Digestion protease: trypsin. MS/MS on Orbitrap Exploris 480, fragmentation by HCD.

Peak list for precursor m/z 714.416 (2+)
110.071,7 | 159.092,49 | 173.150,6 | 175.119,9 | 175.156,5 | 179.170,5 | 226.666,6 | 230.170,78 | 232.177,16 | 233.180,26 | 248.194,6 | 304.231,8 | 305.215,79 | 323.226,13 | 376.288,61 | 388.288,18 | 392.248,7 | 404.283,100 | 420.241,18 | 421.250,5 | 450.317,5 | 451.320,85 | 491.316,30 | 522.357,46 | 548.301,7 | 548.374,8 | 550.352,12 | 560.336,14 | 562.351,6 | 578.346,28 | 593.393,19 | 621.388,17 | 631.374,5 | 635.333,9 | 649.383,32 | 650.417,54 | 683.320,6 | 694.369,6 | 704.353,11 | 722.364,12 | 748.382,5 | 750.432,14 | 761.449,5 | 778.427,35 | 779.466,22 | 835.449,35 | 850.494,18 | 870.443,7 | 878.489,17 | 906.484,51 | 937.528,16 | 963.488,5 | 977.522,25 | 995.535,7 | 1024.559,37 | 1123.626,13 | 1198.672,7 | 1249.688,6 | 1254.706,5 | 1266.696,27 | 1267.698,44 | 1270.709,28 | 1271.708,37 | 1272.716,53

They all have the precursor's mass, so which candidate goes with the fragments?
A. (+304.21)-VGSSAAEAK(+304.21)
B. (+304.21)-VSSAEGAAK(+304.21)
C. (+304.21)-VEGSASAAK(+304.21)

B
Matched fragment ions of the b and y series: 6 for A, 16 for B and 8 for C.

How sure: almost certain
Peaks accounted for: 404.283 b1, 451.320 y1, 305.215 cleaved tag, 376.288 a1, 650.417 y4, 906.484 b7, 522.357 y2, 1024.559 y8, 778.427 b5, 835.449 b6, 649.383 b4, 491.316 b2, 578.346 b3, 977.522 b8, 779.466 y5, 593.393 y3, 850.494 y6, 878.489 a7, 621.388 a4, 937.528 y7, 750.432 a5, 560.336 b3-H2O, 550.352 a3, 761.449 y5-H2O, 631.374 b4-H2O